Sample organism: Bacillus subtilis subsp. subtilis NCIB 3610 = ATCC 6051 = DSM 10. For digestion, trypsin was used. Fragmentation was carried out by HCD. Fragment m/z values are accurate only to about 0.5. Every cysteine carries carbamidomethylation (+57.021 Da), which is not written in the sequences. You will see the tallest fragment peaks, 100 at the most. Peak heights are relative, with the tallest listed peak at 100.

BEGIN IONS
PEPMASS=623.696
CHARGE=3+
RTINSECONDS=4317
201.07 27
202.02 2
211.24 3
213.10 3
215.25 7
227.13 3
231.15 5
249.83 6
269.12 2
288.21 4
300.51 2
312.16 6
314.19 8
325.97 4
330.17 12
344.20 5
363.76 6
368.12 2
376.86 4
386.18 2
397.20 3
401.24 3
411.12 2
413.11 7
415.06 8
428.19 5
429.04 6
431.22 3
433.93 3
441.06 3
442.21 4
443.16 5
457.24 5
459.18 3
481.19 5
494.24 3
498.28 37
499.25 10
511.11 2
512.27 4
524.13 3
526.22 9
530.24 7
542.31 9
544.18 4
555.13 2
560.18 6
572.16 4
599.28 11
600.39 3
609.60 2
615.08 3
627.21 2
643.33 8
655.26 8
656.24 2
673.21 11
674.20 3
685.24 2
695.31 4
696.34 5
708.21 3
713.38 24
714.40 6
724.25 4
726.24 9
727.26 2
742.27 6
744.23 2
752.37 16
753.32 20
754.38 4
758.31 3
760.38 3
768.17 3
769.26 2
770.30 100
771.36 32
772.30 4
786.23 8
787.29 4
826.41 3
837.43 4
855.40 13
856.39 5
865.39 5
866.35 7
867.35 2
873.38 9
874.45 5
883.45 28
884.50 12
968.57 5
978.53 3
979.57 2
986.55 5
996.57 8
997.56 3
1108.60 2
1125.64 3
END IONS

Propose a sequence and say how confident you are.
1) TVITDITELIGNTPLLR, probability 99%

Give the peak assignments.
- b_2, 201.07
- y_2, 288.21
- b_3, 314.19
- b_4-H2O, 397.20
- y_3, 401.24
- b_4, 415.06
- y_8^2, 442.21
- y_4, 498.28
- y_4 isotope, 499.25
- b_5, 530.24
- y_5, 599.28
- y_5 isotope, 600.39
- b_6, 643.33
- y_6, 713.38
- y_6 isotope, 714.40
- y_7-H2O, 752.37
- y_7-NH3, 753.32
- y_7-NH3 isotope, 754.38
- y_7, 770.30
- y_7 isotope, 771.36
- b_8-H2O, 855.40
- b_8-H2O isotope, 856.39
- b_8, 873.38
- b_8 isotope, 874.45
- y_8, 883.45
- b_9, 986.55
- y_9, 996.57
- y_9 isotope, 997.56
- y_10, 1125.64

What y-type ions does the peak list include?
y2, y3, y4, y5, y6, y7, y8, y9 and y10.

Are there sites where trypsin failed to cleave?
None present.

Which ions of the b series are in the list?
b2, b3, b4, b5, b6, b8 and b9.

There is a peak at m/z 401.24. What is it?
mz=401.24; ion=y_3; description=the last 3 residues (LLR), charge 1+